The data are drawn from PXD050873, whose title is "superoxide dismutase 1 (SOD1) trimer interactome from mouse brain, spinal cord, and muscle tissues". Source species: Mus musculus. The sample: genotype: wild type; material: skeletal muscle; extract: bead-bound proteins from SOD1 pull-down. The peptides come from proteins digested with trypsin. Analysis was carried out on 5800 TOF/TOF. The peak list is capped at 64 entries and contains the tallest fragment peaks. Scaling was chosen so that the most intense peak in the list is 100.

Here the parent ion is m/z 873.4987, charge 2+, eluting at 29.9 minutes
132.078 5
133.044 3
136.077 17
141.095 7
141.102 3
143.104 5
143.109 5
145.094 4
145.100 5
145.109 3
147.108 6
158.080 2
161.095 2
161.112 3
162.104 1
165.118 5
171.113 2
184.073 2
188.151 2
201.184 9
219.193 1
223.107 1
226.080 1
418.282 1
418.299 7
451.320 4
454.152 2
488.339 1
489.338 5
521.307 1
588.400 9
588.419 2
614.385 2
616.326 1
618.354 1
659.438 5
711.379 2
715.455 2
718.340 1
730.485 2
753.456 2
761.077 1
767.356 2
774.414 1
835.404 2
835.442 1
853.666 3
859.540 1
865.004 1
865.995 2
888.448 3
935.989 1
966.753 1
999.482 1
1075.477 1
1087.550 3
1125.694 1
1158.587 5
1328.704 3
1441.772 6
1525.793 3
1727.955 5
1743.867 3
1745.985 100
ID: [+304.2054]-IAVAAQNC[+57.0215]YK[+304.2054]
Estimated confidence: very high, 99%
Calculated mass: 1744.9755 Da; Precursor error: +4.2 ppm; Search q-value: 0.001; Species: Mus musculus; Observed mass: 1744.983 Da
Ions assigned:
132.078 5 ?
133.044 3 immonium C(cam)
136.077 17 immonium Y
141.095 7 ?
141.102 3 ?
143.104 5 ?
143.109 5 ?
145.094 4 ?
145.100 5 ?
145.109 3 ?
147.108 6 ?
158.080 2 ?
161.095 2 ?
161.112 3 ?
162.104 1 ?
165.118 5 ?
171.113 2 ?
184.073 2 ?
188.151 2 ?
201.184 9 ?
219.193 1 ?
223.107 1 ?
226.080 1 ?
418.282 1 ?
418.299 7 b1
451.320 4 y1
454.152 2 ?
488.339 1 ?
489.338 5 b2
521.307 1 ?
588.400 9 b3
588.419 2 ?
614.385 2 y2
616.326 1 ?
618.354 1 ?
659.438 5 b4
711.379 2 ?
715.455 2 ?
718.340 1 ?
730.485 2 b5
753.456 2 ?
761.077 1 ?
767.356 2 ?
774.414 1 y3
835.404 2 ?
835.442 1 ?
853.666 3 ?
859.540 1 ?
865.004 1 ?
865.995 2 ?
888.448 3 y4
935.989 1 ?
966.753 1 ?
999.482 1 y5-NH3
1075.477 1 ?
1087.550 3 y6
1125.694 1 ?
1158.587 5 y7
1328.704 3 y9
1441.772 6 ?
1525.793 3 ?
1727.955 5 ?
1743.867 3 ?
1745.985 100 parent